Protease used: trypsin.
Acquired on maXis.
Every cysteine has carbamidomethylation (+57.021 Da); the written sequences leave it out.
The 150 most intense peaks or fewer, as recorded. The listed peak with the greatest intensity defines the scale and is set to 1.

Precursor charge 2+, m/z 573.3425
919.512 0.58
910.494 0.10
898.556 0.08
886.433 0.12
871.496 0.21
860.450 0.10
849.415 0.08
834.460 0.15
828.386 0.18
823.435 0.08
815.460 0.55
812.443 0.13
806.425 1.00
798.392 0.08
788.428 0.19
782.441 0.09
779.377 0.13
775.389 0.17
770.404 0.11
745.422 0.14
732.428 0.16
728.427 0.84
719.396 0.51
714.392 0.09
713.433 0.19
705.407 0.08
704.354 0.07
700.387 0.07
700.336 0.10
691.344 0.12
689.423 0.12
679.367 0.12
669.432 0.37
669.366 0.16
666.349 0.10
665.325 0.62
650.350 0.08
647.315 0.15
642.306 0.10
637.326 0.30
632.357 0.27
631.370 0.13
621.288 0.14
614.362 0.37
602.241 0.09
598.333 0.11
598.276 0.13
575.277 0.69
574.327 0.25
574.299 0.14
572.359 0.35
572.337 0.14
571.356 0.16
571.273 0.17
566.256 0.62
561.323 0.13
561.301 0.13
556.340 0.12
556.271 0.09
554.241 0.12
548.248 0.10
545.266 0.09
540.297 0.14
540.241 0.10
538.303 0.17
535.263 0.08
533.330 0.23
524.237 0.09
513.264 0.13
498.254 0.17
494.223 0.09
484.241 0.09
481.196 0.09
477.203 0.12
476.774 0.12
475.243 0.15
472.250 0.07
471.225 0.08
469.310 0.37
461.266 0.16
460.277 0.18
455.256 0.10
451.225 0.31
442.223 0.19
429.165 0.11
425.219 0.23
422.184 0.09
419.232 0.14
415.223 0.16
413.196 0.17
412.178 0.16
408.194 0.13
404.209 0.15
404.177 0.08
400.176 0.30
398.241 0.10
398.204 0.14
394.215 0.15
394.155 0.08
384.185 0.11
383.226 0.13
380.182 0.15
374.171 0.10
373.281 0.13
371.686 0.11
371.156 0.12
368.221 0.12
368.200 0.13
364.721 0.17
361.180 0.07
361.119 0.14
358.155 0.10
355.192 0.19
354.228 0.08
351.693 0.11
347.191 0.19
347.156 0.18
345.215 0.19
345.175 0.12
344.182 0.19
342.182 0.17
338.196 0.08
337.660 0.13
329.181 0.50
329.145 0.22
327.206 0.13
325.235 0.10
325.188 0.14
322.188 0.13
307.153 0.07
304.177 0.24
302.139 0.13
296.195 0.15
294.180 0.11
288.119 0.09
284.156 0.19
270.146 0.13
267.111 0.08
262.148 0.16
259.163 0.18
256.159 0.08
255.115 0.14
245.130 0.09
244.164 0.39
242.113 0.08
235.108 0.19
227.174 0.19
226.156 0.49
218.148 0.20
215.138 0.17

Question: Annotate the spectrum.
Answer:
218.148,y2 +AK
347.191,y3 +E
460.277,y4 +I
561.323,y5 +T
632.357,y6 +A
719.396,y7 +S
806.425,y8 +S
919.512,y9 +I
227.174,b2 +LI
329.181,y3-H2O
614.362,y6-H2O
351.693,y7-NH3++
788.428,y8-H2O
344.182,int TIE
347.156,int SSAT

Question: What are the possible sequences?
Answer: LIISSATIEAK
Match probability: 0.85
Other contenders: LIISSATLEAK (prob. 0.10)

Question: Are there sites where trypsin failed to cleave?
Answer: Missed cleavages: none.

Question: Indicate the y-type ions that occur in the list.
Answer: y2, y3, y4, y5, y6, y7, y8 and y9.

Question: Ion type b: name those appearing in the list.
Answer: b2.

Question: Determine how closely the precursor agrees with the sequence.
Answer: Against the calculated m/z of 573.3424, the error is +0.1 ppm.